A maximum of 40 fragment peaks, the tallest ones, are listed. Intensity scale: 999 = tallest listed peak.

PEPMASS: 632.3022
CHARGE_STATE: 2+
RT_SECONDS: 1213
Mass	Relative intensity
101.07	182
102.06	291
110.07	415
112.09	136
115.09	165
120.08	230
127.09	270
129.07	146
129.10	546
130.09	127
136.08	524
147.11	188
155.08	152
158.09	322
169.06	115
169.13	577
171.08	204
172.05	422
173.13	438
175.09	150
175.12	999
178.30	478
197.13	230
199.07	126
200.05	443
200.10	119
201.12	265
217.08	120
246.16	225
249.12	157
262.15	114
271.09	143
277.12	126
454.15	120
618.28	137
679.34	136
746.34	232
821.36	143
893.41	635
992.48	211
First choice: SSPVFQENEAR
Probability: 99%
Alternatives: none close
Modifications: none
Calculated mass: 1262.5891 Da
Precursor mass error: +0.6 ppm
Intensity explained: 33%
Bonds covered: 6 of 10
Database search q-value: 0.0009
From protein: methylcrotonoyl-CoA carboxylase (O3P69_019281, A0AAW0SV51)
Organism: Scylla paramamosain
Measured neutral mass: 1262.590 Da
Peak annotations: 175.12 is y1, 246.16 is y2, 618.28 is y5, 746.34 is y6, 893.41 is y7, 992.48 is y8, 158.09 is y1-17, 101.07 is imm. Q, 102.06 is imm. E, 112.09 is imm. R-17, 120.08 is imm. F

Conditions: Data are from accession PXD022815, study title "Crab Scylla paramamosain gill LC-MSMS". The sample under study is from Scylla paramamosain. Protease used: trypsin. How were the spectra acquired? On Orbitrap Fusion Lumos, using HCD.